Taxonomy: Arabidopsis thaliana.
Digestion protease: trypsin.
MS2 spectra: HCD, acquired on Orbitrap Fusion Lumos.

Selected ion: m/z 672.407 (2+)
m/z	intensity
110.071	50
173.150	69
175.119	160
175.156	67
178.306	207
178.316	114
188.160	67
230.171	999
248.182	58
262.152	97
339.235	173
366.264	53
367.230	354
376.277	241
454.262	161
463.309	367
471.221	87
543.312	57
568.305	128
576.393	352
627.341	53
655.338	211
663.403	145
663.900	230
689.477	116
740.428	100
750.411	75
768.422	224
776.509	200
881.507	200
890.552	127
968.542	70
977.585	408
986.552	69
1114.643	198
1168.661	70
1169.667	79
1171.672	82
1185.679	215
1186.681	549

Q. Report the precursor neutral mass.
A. With 1.00728 as the proton mass, (m/z − 1.00728) × 2 = 1342.799 Da.

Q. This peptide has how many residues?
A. A total of 8 residues.

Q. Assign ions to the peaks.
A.
m/z 110.071: H immonium
m/z 230.171: intact tag
m/z 339.235: a1
m/z 367.230: b1
m/z 376.277: y1
m/z 454.262: b2
m/z 463.309: y2
m/z 568.305: b3
m/z 576.393: y3
m/z 627.341: a4
m/z 655.338: b4
m/z 663.403: precursor-H2O 2+
m/z 663.900: precursor-NH3 2+
m/z 689.477: y4
m/z 740.428: a5
m/z 750.411: b5-H2O
m/z 768.422: b5
m/z 776.509: y5
m/z 881.507: b6
m/z 890.552: y6
m/z 968.542: b7
m/z 977.585: y7

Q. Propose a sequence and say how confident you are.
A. (tmt)-HSNSIISK(tmt)
Probability: 99%
Other contenders: none in contention

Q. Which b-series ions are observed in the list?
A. b1, b2, b3, b4, b5, b6 and b7.

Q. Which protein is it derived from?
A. Neurofilament protein-like protein (At3g05900, F4J9K9), residues 633 to 640; number of other genes with the same peptide: 2.

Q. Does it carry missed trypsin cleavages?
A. Zero.

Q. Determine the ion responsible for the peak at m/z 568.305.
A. You are looking at b3 at m/z 568.305, which corresponds to the first 3 residues (HSN), charge 1+.